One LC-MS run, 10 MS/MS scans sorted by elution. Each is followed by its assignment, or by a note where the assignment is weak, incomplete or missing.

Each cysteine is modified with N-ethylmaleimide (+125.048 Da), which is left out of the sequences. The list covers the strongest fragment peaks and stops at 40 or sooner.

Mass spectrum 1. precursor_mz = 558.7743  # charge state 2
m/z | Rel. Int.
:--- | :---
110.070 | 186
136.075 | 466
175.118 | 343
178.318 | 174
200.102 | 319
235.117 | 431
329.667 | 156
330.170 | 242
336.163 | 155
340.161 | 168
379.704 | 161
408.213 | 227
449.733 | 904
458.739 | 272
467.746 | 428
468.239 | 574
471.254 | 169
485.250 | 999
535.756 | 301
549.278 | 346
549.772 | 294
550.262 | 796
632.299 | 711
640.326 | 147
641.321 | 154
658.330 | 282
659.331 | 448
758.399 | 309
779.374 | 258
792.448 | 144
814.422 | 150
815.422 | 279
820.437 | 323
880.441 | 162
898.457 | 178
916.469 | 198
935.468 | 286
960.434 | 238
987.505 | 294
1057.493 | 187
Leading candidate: RATTSDFYR, 50% or something else, 50%
Ions assigned: 175.12 = y1; 485.25 = y3; 960.43 = y8; 632.30 = b6; 779.37 = b7; 549.77 = parent-18(2+); 550.26 = parent-17(2+); 136.08 = immonium Y

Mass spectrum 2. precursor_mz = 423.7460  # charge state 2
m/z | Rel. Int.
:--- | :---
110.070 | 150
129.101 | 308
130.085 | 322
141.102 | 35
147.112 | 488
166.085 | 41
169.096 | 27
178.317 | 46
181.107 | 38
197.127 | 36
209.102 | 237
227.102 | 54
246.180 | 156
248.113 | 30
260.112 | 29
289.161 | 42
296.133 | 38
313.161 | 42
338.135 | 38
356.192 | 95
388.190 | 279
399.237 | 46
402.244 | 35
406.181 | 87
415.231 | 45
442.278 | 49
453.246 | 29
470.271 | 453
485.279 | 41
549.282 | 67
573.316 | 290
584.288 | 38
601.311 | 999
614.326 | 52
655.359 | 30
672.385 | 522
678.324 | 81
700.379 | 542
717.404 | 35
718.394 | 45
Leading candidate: RELAMVK, 50% or something else, 50%
Ions assigned: 147.11 = y1; 246.18 = y2; 399.24 = b3; 470.27 = b4; 601.31 = b5; 700.38 = b6; 129.10 = y1-18; 130.09 = y1-17; 453.25 = b4-17; 584.29 = b5-17; 442.28 = a4; 573.32 = a5; 672.39 = a6; 415.23 = parent-17(2+)

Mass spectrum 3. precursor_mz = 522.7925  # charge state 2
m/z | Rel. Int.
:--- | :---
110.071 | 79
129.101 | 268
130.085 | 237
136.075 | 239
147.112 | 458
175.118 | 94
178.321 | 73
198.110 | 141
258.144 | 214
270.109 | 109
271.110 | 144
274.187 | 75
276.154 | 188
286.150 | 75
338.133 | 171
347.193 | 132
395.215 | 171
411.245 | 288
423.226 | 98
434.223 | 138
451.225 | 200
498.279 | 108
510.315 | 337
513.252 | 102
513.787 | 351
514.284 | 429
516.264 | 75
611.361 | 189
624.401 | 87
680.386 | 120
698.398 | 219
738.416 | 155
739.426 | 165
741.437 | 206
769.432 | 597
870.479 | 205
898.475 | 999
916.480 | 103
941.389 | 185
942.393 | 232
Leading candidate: RNGLGLSAEK, 85% or something else, 15%
Calculated monoisotopic mass: 1043.5724 Da
Ions assigned: 147.11 = y1; 276.15 = y2; 347.19 = y3; 434.22 = y4; 498.28 = b5; 611.36 = b6; 698.40 = b7; 769.43 = b8; 898.48 = b9; 129.10 = y1-18; 130.09 = y1-17; 258.14 = y2-18; 870.48 = y9-18; 680.39 = b7-18; 741.44 = a8; 513.79 = parent-18(2+); 514.28 = parent-17(2+)

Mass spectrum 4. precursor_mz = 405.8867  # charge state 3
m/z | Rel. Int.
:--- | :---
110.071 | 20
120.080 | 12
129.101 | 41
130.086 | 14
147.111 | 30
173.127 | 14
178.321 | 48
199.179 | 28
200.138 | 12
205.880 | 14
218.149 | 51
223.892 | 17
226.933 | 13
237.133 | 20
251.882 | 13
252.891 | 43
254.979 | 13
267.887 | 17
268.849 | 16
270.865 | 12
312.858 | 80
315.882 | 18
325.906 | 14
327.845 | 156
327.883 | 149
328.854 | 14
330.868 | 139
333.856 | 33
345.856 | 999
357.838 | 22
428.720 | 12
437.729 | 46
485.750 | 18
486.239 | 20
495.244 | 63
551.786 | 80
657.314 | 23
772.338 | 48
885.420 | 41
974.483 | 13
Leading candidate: ILDTHRFDAK, 95%
Calculated monoisotopic mass: 1214.6408 Da
Ions assigned: 147.11 = y1; 218.15 = y2; 437.73 = y7(2+); 495.24 = y8(2+); 551.79 = y9(2+); 129.10 = y1-18; 130.09 = y1-17; 200.14 = y2-18; 428.72 = y7-18(2+); 486.24 = y8-18(2+); 199.18 = a2; 110.07 = immonium H; 120.08 = immonium F

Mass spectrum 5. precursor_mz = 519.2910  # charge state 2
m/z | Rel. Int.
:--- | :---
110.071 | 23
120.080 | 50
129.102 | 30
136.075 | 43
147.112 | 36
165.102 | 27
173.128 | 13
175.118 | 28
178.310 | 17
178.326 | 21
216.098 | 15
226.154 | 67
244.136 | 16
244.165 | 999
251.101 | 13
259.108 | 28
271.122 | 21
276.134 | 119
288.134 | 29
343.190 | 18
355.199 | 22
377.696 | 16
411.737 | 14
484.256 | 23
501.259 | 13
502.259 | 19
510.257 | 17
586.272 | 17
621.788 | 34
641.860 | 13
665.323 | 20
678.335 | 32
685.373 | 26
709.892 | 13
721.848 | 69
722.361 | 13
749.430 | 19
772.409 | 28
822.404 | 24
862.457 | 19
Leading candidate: unassigned

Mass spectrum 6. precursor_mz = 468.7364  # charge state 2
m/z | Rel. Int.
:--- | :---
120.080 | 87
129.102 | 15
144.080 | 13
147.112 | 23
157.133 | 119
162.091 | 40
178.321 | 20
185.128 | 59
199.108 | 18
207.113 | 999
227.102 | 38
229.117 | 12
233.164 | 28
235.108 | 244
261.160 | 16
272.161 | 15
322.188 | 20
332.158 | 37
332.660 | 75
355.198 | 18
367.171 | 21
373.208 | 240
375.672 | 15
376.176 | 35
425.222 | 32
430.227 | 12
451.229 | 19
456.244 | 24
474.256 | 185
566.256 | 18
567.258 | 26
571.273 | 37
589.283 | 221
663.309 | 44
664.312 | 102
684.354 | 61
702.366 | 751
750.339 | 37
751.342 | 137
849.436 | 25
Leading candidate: unknown

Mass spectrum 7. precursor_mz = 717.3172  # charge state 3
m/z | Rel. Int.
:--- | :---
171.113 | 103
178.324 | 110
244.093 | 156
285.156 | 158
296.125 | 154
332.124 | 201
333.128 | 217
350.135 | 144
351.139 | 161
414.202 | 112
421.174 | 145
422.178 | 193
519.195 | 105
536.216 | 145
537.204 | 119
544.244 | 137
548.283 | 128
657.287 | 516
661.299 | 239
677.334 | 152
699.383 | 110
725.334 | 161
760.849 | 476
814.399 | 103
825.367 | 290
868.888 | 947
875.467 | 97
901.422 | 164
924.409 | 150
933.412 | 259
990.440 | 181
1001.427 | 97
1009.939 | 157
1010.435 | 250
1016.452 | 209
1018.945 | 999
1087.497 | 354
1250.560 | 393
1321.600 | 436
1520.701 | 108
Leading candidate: unassigned

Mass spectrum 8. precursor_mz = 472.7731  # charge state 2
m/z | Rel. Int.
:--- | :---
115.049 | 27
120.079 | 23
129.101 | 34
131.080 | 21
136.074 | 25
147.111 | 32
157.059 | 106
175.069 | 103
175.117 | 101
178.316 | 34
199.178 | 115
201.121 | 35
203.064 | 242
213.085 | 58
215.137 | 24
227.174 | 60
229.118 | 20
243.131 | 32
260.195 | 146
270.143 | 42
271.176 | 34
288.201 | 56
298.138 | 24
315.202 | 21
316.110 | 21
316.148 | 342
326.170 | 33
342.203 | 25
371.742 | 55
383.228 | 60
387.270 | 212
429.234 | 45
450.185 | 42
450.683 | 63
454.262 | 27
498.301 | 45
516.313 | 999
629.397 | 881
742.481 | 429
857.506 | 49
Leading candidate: SDLLEVLR, 98%
Calculated monoisotopic mass: 943.5338 Da
Ions assigned: 175.12 = y1; 288.20 = y2; 387.27 = y3; 516.31 = y4; 629.40 = y5; 315.20 = y5(2+); 742.48 = y6; 371.74 = y6(2+); 857.51 = y7; 203.06 = b2; 316.15 = b3; 429.23 = b4; 271.18 = y2-17; 498.30 = y4-18; 298.14 = b3-18; 175.07 = a2; 199.18 = internal LL-28; 201.12 = internal DL-28; 215.14 = internal LE-28; 227.17 = internal LL; 229.12 = internal DL; 243.13 = internal LE; 342.20 = internal DLL

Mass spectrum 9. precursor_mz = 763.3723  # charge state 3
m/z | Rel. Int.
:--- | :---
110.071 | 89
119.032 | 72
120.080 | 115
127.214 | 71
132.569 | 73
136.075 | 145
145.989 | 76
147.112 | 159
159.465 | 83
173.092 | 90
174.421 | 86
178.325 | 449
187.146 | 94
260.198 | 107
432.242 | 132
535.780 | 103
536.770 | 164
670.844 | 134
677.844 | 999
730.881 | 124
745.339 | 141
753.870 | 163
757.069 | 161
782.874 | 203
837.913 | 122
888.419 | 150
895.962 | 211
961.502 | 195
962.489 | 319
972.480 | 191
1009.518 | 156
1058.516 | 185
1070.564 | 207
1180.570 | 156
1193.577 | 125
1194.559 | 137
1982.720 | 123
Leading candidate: none found

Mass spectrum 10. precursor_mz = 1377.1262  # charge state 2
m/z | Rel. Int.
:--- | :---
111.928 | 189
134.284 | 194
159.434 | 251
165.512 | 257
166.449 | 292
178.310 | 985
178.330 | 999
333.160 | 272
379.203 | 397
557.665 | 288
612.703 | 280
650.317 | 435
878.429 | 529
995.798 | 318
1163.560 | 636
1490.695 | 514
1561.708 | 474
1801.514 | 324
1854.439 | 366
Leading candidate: LVQFANDM(ox)EQACVDAVDIDGVMTK, 90%
Calculated monoisotopic mass: 2752.2394 Da
Ions assigned: 379.20 = y3; 650.32 = y6; 878.43 = y8; 1163.56 = y11; 1490.70 = y13; 1561.71 = y14

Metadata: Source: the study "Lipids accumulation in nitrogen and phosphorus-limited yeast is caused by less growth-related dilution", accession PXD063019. The study covers Yarrowia lipolytica and Rhodotorula toruloides. Conditions of this sample: strain: IFO0880; material: cells; method: label-free data-dependent acquisition, Orbitrap Fusion Lumos. The proteins were cleaved with trypsin. Ions fragmented via HCD.